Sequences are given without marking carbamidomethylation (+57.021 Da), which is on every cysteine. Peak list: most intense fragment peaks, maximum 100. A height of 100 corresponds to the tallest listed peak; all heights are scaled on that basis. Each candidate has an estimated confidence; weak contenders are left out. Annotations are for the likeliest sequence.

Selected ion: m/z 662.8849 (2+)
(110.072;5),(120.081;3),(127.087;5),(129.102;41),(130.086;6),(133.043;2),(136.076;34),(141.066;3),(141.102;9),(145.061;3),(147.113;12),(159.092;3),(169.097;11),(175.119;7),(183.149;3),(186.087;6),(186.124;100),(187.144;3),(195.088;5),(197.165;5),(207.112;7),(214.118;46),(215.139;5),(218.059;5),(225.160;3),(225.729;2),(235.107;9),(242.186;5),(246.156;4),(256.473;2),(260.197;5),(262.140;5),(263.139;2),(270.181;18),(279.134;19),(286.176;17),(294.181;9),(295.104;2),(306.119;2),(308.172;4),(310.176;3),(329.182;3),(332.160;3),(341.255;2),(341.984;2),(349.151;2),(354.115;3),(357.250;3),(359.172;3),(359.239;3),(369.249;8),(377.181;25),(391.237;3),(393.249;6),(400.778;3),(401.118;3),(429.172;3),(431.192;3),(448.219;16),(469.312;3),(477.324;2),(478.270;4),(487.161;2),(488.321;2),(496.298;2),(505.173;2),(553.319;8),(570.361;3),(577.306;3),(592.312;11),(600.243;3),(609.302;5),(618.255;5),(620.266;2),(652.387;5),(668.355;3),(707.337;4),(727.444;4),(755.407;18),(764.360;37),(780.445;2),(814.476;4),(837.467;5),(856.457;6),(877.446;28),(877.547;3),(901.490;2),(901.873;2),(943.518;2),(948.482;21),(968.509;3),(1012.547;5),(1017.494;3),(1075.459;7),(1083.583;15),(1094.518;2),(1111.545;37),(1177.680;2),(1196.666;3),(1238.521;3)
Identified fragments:
ion	m/z
y1	147.11
y2	262.14
y3	448.22
y6	755.41
y7	856.46
y8++	478.27
y9	1012.55
y10	1083.58
y11	1196.67
b2	242.19
b5	469.31
b6	570.36
b9	877.55
y1-H2O	129.10
y1-NH3	130.09
y3-NH3	431.19
b2-NH3	225.16
immonium W	159.09
Peptide: KIAGVTPPIWDK [highly likely]
Calculated monoisotopic mass: 1323.7551 Da | Precursor mass error: +0.1 ppm | Residues whose order the peaks leave open: P7-I9
Probably co-isolated: NVYAIGDNSMIK/2 at m/z 662.83, with b2 214.12, y2 260.20, b3 377.18, y3 391.24, y5 592.31, y6 707.34, y7 764.36, y8 877.45, y9 948.48, y10 1111.55

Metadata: Sample: Phaffia rhodozyma. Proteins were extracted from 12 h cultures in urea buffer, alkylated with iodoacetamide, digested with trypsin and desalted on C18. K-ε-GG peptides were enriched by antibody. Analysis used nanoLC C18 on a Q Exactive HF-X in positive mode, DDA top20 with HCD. Conditions of this sample: strain: CBS 6938; material: cells; time: 12 h culture; extract: K-ε-GG ubiquitin remnant peptide enrichment. For digestion, trypsin was used. Recorded with HCD fragmentation (instrument: Q Exactive HF-X).